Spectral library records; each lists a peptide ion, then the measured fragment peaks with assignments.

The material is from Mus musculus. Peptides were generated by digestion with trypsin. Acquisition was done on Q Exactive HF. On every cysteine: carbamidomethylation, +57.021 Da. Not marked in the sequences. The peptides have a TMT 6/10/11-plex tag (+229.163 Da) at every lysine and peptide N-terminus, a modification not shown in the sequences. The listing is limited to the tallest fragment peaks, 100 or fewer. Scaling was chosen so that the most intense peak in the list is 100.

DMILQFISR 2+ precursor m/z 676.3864
230.171 | 100 (cleaved tag)
120.081 | 52 (imm F)
589.323 | 40 (b3)
551.304 | 34
664.388 | 30
830.467 | 30 (b5)
376.276 | 29
175.119 | 28 (y1)
702.408 | 27 (b4)
476.239 | 27 (b2)
110.072 | 25
345.198 | 24 (b1)
852.450 | 20
1007.572 | 18 (y8)
1194.639 | 15
388.239 | 14
343.255 | 13
273.213 | 12
136.076 | 11
101.072 | 11 (imm Q)
473.329 | 11
795.430 | 10
242.150 | 10
1197.648 | 10
1196.644 | 10
158.093 | 9 (y1-NH3)
188.160 | 9
315.260 | 8
523.309 | 8
279.171 | 8
245.123 | 8 (y2-NH3)
448.244 | 8 (a2)
248.181 | 8
317.203 | 7 (a1)
1193.634 | 7
977.536 | 7 (b6)
173.150 | 7
389.218 | 7 (int(LQF))
176.160 | 7
104.053 | 7 (imm M)
183.150 | 7
763.449 | 6 (y6)
143.118 | 6
561.326 | 6 (a3)
186.153 | 6
636.393 | 6
262.151 | 6 (y2)
704.456 | 5
719.433 | 5
112.087 | 5 (imm R-NH3)
456.339 | 5
458.281 | 5
233.165 | 5
876.535 | 5 (y7)
116.071 | 5
802.468 | 5 (a5)
329.240 | 5
169.134 | 5
447.314 | 5
115.087 | 5
489.361 | 5
202.083 | 4
400.277 | 4
229.166 | 4
522.302 | 4 (y4)
159.092 | 4
201.124 | 4
217.138 | 4
578.315 | 4
591.372 | 4
559.304 | 4
197.129 | 4
247.197 | 4
276.135 | 4
141.102 | 4
657.416 | 4
433.298 | 4
513.361 | 4
444.302 | 3
1122.601 | 3
175.157 | 3
301.208 | 3
633.339 | 3 (y5-NH3)
472.301 | 3
171.113 | 3
301.244 | 3
663.388 | 3
195.113 | 3
313.244 | 3
169.098 | 3
577.355 | 3
672.391 | 3
211.145 | 3
102.056 | 3
360.245 | 3
650.363 | 3 (y5)
375.236 | 3 (y3)
159.077 | 3
294.182 | 3
360.159 | 3
P(correct): 99%

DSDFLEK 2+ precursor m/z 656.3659
230.171 | 100 (cleaved tag)
547.257 | 96 (b3)
376.276 | 40 (y1)
694.327 | 31 (b4)
345.198 | 29 (b1)
936.453 | 21 (b6)
505.318 | 19 (y2)
273.213 | 19
807.410 | 19 (b5)
175.119 | 17
1154.598 | 16
765.472 | 16 (y4)
120.081 | 14 (imm F)
1156.607 | 14
188.160 | 13
666.330 | 12 (a4)
779.417 | 11 (a5)
618.405 | 11 (y3)
110.072 | 11
186.153 | 10
587.325 | 10
967.529 | 10 (y6)
432.229 | 9 (b2)
1153.595 | 9
404.234 | 9 (a2)
624.335 | 8
954.464 | 8
176.160 | 7
475.273 | 6
633.393 | 6
248.181 | 6
798.424 | 6
173.150 | 6
215.140 | 5
158.093 | 4
547.210 | 3
908.455 | 3 (a6)
581.808 | 3
198.076 | 2
546.253 | 2
670.360 | 2
330.179 | 2
429.305 | 2
458.283 | 2
212.103 | 2
350.135 | 2 (int(SDF))
457.295 | 2
1082.556 | 2
903.469 | 2
780.411 | 2
880.497 | 2 (y5)
229.167 | 2
1137.583 | 2
961.474 | 2
830.852 | 2
112.088 | 2
333.188 | 2
100.097 | 2
372.280 | 2
1139.587 | 2
735.393 | 2
304.908 | 2
258.145 | 2
157.134 | 2
473.327 | 2
529.245 | 2 (b3-H2O)
111.073 | 2
102.056 | 2 (imm E)
501.323 | 2
162.563 | 2
638.435 | 2
219.668 | 1
221.373 | 1
332.193 | 1
117.113 | 1
267.176 | 1
P(correct): 99%